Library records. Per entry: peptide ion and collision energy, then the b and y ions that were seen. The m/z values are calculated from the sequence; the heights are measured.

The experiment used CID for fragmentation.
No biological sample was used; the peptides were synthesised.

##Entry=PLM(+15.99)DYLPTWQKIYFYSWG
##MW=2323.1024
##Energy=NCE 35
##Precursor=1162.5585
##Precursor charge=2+
1. 1575.763 Th, 100.0 <y12>
2. 749.354 Th, 86.8 <b6>
3. 1032.003 Th, 68.3 <b16 2+>
4. 1502.771 Th, 41.0 <b12>
5. 636.270 Th, 38.1 <b5>
6. 1665.834 Th, 27.6 <b13>
7. 473.206 Th, 25.6 <b4>
8. 1133.534 Th, 18.2 <b9>
9. 1812.903 Th, 16.2 <b14>
10. 1063.525 Th, 16.0 <y8>
11. 1261.592 Th, 15.0 <b10>
12. 947.454 Th, 13.8 <b8>
13. 1688.847 Th, 13.7 <y13>
14. 822.346 Th, 10.4 <y6>
15. 1191.583 Th, 9.6 <y9>
16. 659.282 Th, 9.1 <y5>
17. 512.214 Th, 8.9 <y4>
18. 689.335 Th, 8.5 <y10 2+>
19. 1377.663 Th, 8.2 <y10>
20. 833.421 Th, 8.2 <b13 2+>
21. 1851.911 Th, 7.8 <y14>
22. 1389.687 Th, 7.5 <b11>
23. 935.430 Th, 7.3 <y7>
24. 358.180 Th, 7.1 <b3>
25. 846.407 Th, 5.5 <b7>
26. 1975.966 Th, 5.0 <b15>
27. 1478.710 Th, 4.8 <y11>
28. 1057.490 Th, 4.3 <y16 2+>
29. 926.459 Th, 3.3 <y14 2+>
30. 1114.032 Th, 2.8 <y17 2+>
31. 349.151 Th, 2.1 <y3>
32. 788.385 Th, 2.1 <y12 2+>
33. 983.972 Th, 1.5 <y15 2+>
34. 596.295 Th, 1.4 <y9 2+>
35. 1966.937 Th, 1.4 <y15>
36. 695.347 Th, 0.8 <b11 2+>

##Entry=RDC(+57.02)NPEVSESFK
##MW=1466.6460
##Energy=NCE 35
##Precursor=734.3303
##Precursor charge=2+
1. 871.373 Th, 100.0 <b7>
2. 772.304 Th, 97.9 <b6>
3. 1087.447 Th, 74.3 <b9>
4. 597.288 Th, 64.9 <y5>
5. 1321.548 Th, 56.2 <b11>
6. 696.356 Th, 48.0 <y6>
7. 1174.479 Th, 44.4 <b10>
8. 381.213 Th, 41.0 <y3>
9. 546.209 Th, 37.8 <b4>
10. 922.452 Th, 31.1 <y8>
11. 958.405 Th, 29.5 <b8>
12. 294.181 Th, 20.1 <y2>
13. 643.262 Th, 19.5 <b5>
14. 598.766 Th, 15.1 <y10 2+>
15. 272.135 Th, 14.2 <b2>
16. 1196.525 Th, 11.8 <y10>
17. 510.256 Th, 10.9 <y4>
18. 479.706 Th, 7.6 <b8 2+>
19. 1311.552 Th, 6.5 <y11>
20. 825.399 Th, 6.0 <y7>
21. 1036.495 Th, 5.9 <y9>
22. 544.227 Th, 5.2 <b9 2+>
23. 661.278 Th, 4.1 <b11 2+>
24. 656.280 Th, 4.0 <y11 2+>
25. 432.166 Th, 3.8 <b3>
26. 436.190 Th, 3.4 <b7 2+>
27. 413.203 Th, 2.8 <y7 2+>
28. 587.743 Th, 2.7 <b10 2+>

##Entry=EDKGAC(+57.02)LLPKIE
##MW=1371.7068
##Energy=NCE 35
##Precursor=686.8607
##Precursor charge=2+
1. 486.292 Th, 100.0 <y4>
2. 613.334 Th, 43.4 <b11 2+>
3. 564.826 Th, 35.7 <y10 2+>
4. 887.429 Th, 35.0 <b8>
5. 599.376 Th, 34.9 <y5>
6. 622.339 Th, 18.9 <y11 2+>
7. 1000.550 Th, 15.0 <y9>
8. 1112.577 Th, 10.6 <b10>
9. 872.491 Th, 9.5 <y7>
10. 261.145 Th, 8.4 <y2>
11. 556.792 Th, 7.2 <b10 2+>
12. 389.239 Th, 6.3 <y3>
13. 774.345 Th, 5.9 <b7>
14. 712.460 Th, 4.8 <y6>
15. 501.230 Th, 4.4 <b5>
16. 661.261 Th, 3.6 <b6>
17. 943.528 Th, 3.5 <y8>
18. 984.482 Th, 2.7 <b9>
19. 430.193 Th, 2.0 <b4>
20. 373.172 Th, 1.8 <b3>
21. 444.218 Th, 1.6 <b8 2+>
22. 500.778 Th, 1.3 <y9 2+>
23. 1225.661 Th, 1.0 <b11>
24. 1128.645 Th, 1.0 <y10>
25. 245.077 Th, 0.9 <b2>
26. 472.268 Th, 0.8 <y8 2+>
27. 436.749 Th, 0.4 <y7 2+>
28. 331.134 Th, 0.3 <b6 2+>